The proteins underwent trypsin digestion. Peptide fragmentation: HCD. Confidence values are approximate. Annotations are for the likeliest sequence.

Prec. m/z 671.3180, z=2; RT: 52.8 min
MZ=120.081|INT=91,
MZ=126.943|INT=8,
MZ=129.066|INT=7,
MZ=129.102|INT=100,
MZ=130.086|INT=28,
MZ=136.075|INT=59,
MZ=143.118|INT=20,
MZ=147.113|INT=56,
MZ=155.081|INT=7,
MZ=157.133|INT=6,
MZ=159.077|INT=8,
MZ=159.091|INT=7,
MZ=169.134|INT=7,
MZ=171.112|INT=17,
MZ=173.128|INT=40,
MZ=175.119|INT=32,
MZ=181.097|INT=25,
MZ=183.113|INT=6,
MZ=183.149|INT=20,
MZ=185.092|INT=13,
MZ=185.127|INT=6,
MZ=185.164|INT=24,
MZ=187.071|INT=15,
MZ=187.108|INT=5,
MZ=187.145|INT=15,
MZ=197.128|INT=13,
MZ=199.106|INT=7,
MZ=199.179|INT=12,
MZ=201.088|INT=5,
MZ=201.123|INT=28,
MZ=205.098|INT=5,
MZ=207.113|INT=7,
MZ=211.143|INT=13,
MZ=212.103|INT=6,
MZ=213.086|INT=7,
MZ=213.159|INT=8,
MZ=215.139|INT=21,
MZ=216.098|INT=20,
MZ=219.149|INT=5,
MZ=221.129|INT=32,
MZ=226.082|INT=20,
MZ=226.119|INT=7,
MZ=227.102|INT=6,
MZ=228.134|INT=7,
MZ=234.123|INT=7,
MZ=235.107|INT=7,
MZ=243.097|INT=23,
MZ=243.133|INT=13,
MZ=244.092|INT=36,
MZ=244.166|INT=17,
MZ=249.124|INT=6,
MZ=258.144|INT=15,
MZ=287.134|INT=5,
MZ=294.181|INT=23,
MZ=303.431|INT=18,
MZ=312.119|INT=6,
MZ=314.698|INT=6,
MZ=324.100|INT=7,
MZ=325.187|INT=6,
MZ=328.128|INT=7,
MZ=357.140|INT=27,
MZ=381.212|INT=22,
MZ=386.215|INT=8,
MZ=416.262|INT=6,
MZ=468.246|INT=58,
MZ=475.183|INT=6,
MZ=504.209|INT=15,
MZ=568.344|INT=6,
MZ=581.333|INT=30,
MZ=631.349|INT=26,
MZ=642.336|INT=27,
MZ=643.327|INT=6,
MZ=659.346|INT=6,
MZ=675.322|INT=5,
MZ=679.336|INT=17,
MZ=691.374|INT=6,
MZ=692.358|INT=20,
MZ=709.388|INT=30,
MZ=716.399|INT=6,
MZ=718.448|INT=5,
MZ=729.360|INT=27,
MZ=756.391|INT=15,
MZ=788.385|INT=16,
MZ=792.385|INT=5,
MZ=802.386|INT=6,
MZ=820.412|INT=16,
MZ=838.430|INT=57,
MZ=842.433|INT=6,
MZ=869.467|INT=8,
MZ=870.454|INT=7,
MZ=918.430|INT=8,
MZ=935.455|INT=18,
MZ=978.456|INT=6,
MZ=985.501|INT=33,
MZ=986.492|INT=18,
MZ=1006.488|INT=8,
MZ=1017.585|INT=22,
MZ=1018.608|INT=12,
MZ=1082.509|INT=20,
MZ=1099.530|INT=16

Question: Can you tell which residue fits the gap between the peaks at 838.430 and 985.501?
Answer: The interval measures 147.071 and matches phenylalanine (F), residue mass 147.068.

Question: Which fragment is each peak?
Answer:
147.113: y1
294.181: y2
381.212: y3
468.246: y4
581.333: y5
709.388: y6
838.430: y7
985.501: y8
243.097: b2
357.140: b3
504.209: b4
129.102: y1-H2O
130.086: y1-NH3
691.374: y6-H2O
692.358: y6-NH3
820.412: y7-H2O
1082.509: y9-NH3
120.081: immonium F

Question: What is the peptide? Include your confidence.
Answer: (+42.01)-AENFEQISSFK (99%)